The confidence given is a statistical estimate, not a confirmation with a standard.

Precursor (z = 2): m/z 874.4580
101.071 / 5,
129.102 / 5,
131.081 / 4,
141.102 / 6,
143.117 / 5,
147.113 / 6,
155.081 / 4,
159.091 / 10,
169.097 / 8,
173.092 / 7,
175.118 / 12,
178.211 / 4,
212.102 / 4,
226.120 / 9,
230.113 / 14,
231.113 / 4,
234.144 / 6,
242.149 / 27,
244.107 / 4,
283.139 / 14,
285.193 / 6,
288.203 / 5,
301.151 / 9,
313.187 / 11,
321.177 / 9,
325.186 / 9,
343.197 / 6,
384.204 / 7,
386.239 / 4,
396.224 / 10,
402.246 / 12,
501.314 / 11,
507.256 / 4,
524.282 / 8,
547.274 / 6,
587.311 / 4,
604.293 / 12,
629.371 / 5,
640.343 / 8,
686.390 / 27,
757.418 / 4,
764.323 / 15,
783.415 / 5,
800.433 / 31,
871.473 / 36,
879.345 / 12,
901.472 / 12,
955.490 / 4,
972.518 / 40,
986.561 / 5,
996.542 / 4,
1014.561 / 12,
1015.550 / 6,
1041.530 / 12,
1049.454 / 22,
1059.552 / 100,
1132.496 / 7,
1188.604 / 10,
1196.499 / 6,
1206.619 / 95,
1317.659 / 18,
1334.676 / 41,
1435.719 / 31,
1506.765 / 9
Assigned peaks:
- y1, 175.118
- y2, 288.203
- y3, 402.246
- y4, 501.314
- y5, 629.371
- y6, 686.390
- y7, 800.433
- y8, 871.473
- y9, 972.518
- y10, 1059.552
- y11, 1206.619
- y12, 1334.676
- y13, 1435.719
- y14, 1506.765
- b3, 242.149
- b4, 313.187
- y7-NH3, 783.415
- y9-NH3, 955.490
- y10-H2O, 1041.530
- y11-H2O, 1188.604
- y12-NH3, 1317.659
- b5-H2O, 396.224
- b6-H2O, 524.282
- a2, 101.071
- a4, 285.193
- int. AT-H2O, 155.081
- int. AT, 173.092
- int. TQ-H2O, 212.102
- int. TQ, 230.113
- int. ATQ-H2O, 283.139
- int. ATQ, 301.151
- int. GIAT, 343.197
Peptide: AGIATQFSTANGQVNLR
Confidence in the match: very high, 99%
Elemental formula: C74H122N24O25; Calculated monoisotopic mass: 1746.9013 Da; Matched intensity: 73%; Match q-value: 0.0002

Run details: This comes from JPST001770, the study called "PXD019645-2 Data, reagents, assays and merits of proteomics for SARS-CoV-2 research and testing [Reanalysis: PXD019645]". Digestion: trypsin. The instrument in this experiment was Orbitrap Fusion Lumos.